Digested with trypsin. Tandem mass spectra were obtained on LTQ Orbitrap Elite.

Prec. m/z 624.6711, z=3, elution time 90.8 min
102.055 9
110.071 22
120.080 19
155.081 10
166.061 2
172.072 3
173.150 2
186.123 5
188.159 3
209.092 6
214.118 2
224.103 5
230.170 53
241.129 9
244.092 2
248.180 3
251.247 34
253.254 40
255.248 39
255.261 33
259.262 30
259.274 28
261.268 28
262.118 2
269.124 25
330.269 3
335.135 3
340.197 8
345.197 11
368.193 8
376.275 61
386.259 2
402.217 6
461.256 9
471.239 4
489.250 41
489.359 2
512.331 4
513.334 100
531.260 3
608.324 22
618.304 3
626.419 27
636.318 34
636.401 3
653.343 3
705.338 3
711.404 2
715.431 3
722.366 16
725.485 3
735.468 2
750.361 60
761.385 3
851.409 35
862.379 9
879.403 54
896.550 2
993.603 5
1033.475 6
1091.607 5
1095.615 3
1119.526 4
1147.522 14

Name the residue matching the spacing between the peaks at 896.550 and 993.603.
Spacing 97.053 -> proline (P), residue mass 97.053.

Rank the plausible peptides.
(tmt)-DGSFNEPGNVIHK(tmt), probability 0.99

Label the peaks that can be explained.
{"y1": 376.28, "y2": 513.33, "y3": 626.42, "y4": 725.49, "y6": 896.55, "y7": 993.60, "b1": 345.20, "b2": 402.22, "b3": 489.25, "b4": 636.32, "b5": 750.36, "b6": 879.40, "b8": 1033.48, "b9": 1147.52, "b3-H2O": 471.24, "b4-H2O": 618.30, "b6-NH3": 862.38, "a3": 461.26, "a4": 608.32, "a5": 722.37, "a6": 851.41, "a9": 1119.53, "PG internal": 155.08, "GN internal": 172.07, "NV-CO internal": 186.12, "NV internal": 214.12, "NE internal": 244.09, "FN internal": 262.12, "PGN internal": 269.12, "PGNV internal": 368.19, "Imm-E": 102.06, "Imm-H": 110.07, "Imm-F": 120.08, "whole tag": 230.17}

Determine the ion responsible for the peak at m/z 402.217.
Ion b2 is the peak at m/z 402.217: the first 2 residues (DG), charge 1+.

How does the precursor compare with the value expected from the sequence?
Error -1.5 ppm vs. calculated m/z 624.6720.

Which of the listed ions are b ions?
b1, b2, b3, b4, b5, b6, b8 and b9.

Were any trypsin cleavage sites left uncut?
No missed cleavages.